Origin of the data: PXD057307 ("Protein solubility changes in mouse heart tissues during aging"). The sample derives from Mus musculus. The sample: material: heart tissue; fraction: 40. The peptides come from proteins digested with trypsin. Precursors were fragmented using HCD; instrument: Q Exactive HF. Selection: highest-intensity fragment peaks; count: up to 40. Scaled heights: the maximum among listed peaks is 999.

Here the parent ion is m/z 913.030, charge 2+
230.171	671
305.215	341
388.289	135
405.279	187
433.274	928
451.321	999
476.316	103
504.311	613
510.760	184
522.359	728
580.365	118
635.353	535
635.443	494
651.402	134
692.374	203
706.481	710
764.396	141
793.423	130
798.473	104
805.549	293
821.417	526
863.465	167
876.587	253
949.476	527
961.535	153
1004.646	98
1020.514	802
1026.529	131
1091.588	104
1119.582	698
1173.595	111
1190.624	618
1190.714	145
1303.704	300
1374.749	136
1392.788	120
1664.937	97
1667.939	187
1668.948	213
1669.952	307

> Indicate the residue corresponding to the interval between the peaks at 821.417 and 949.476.
Gap 128.059: glutamine (Q), residue mass 128.059.

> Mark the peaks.
tag ion = 305.22; a1 = 405.28; b1 = 433.27; y1 = 451.32; a2 = 476.32; b2 = 504.31; y2 = 522.36; b3 = 635.35; y3 = 635.44; b4 = 692.37; y4 = 706.48; a5 = 793.42; y5 = 805.55; b5 = 821.42; y6 = 876.59; b6 = 949.48; y7 = 1004.65; b7 = 1020.51; a8 = 1091.59; b8 = 1119.58; b9-NH3 = 1173.60; b9 = 1190.62; y9 = 1190.71; b10 = 1303.70; b11 = 1374.75; y11 = 1392.79

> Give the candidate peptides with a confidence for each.
1. (+304.21)-QAMGEQAVALAK(+304.21) | 99%

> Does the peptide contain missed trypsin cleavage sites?
No missed cleavages.

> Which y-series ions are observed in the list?
y1, y2, y3, y4, y5, y6, y7, y9 and y11.

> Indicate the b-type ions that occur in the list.
b1, b2, b3, b4, b5, b6, b7, b8, b9, b10 and b11.